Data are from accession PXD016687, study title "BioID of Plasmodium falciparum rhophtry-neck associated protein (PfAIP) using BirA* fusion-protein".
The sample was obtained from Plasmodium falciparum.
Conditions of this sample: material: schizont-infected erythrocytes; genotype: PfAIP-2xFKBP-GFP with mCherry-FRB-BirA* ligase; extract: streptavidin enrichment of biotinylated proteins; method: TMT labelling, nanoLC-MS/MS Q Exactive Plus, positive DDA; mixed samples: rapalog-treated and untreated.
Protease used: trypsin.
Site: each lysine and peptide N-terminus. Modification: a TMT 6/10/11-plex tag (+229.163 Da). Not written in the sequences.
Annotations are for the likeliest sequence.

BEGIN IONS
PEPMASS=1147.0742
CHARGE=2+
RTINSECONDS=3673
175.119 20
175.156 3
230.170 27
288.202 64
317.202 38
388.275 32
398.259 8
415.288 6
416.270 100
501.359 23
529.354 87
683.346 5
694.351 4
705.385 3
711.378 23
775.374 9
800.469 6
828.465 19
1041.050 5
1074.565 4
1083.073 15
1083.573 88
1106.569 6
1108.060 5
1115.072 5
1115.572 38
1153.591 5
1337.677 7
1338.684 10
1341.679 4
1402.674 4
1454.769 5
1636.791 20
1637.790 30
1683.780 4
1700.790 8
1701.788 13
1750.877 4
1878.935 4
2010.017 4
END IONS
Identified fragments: y1 175.119 | intact tag 230.170 | y2 288.202 | b1 317.202 | a2 388.275 | b2-H2O 398.259 | b2 416.270 | a3 501.359 | b3 529.354 | y6-CH4SO 711.378 | y6 775.374 | a6 800.469 | b6 828.465 | parent-CH4SO 2+ 1115.072 | y10-CH4SO 1153.591 | b11-CH4SO 1341.679 | b12-CH4SO 1454.769 | y15-CH4SO 1700.790 | y15-CH4SO M+1 1701.788
What it could be:
#1 SVIPSDM[Oxidation]TTNNIPM[Oxidation]QDIR, 90%
Mass error: +2.0 ppm | Share of listed intensity explained: 65% | Backbone bonds with an ion: 7 of 17 | Residues the ladder does not order: P4-D6, M7-I12, P13-D16